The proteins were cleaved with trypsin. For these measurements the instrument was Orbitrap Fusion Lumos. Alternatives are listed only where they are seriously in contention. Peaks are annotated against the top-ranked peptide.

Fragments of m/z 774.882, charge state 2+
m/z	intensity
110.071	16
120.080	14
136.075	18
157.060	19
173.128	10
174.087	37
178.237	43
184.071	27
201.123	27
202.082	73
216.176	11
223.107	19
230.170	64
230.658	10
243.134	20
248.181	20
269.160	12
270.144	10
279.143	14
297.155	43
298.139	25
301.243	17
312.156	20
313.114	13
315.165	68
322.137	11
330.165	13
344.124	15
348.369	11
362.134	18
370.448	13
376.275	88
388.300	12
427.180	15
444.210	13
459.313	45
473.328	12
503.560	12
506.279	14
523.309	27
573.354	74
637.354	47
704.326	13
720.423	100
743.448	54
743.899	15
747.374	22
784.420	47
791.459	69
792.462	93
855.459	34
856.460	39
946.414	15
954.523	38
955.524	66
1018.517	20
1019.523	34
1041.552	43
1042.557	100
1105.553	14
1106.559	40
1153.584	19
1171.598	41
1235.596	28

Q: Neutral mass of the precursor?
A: 1547.749 Da, which is the difference m/z − 1.00728 multiplied by 2.

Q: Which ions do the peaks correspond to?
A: y1 376.275 | y2 523.309 | y3 637.354 | y4 784.420 | y5 855.459 | y6 1018.517 | y7 1105.553 | b2 202.082 | b3 315.165 | b4 444.210 | y2-CH4SO 459.313 | y2-NH3 506.279 | y3-CH4SO 573.354 | y4-CH4SO 720.423 | y5-CH4SO 791.459 | y6-CH4SO 954.523 | y7-CH4SO 1041.552 | b2-H2O 184.071 | b3-H2O 297.155 | b3-NH3 298.139 | b4-NH3 427.180 | a2 174.087 | internal SLE-H2O 312.156 | internal SYA 322.137 | internal SLE 330.165 | imm(F) 120.080 | imm(Y) 136.075 | cleaved tag 230.170

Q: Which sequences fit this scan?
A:
1. NSLESYAFNM(+15.99)K(+229.16)	confident